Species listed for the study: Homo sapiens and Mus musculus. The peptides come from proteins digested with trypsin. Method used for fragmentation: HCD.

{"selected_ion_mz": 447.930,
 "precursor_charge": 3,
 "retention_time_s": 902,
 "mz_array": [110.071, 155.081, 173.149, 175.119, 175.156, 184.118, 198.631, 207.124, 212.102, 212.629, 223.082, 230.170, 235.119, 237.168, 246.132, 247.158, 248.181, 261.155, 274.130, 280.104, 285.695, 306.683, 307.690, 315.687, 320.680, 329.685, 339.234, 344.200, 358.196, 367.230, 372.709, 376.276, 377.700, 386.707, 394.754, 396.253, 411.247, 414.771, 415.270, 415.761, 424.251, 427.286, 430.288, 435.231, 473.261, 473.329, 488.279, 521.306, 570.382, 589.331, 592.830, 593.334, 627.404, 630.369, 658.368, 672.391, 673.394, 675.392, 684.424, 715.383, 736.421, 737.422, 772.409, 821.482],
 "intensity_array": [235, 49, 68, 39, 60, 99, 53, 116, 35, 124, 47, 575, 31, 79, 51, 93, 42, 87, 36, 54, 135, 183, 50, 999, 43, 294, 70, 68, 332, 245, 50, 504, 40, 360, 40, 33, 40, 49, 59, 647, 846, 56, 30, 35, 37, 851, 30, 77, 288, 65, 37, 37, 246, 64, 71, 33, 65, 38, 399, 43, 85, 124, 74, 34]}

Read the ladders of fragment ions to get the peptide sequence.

The precursor sits at m/z 447.930 with charge 3+, so the neutral mass is 1340.768 Da.

The y ladder begins at 19.018 (water plus a proton) and is read from the C-terminus:
y1 376.276: +357.258 = K(+229.16)
y2 473.329: +97.053 = P
y3 570.382: +97.053 = P
y4 627.404: +57.022 = G
y5 684.424: +57.020 = G
y6 821.482: +137.058 = H
Subtract the last y ion from the whole peptide (MH+): 520.29 = perhaps Q + Y, after taking off the terminal +229.16 (order unknown)

b ladder, starting at 1.007 for a proton, read from the N-terminus:
b1 367.230: +366.223 = H with the terminal +229.16
b2 424.251: +57.021 = G
b3 521.306: +97.055 = P
b4 658.368: +137.062 = H
b5 715.383: +57.015 = G
b6 772.409: +57.026 = G
Spacing between the final b ion and MH+ minus water: 551.36 = unidentified residues

The match is [+229.1629]-HGPHGGPPK[+229.1629] (calculated mass 1340.772 Da).

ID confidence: 99%
Peak identities: 110.07 H immonium; 155.08 int(GP); 184.12 b1++; 207.12 int(PH-CO); 212.10 int(GGP); 212.63 b2++; 230.17 intact tag; 235.12 int(PH); 237.17 y2++; 261.16 b3++; 285.70 y3++; 320.68 b4-H2O++; 329.69 b4++; 339.23 a1; 358.20 b5++; 367.23 b1; 376.28 y1; 377.70 b6-H2O++; 386.71 b6++; 396.25 a2; 411.25 y6++; 424.25 b2; 435.23 b7++; 473.33 y2; 488.28 y8++; 521.31 b3; 570.38 y3; 627.40 y4; 630.37 a4; 658.37 b4; 684.42 y5; 715.38 b5; 772.41 b6; 821.48 y6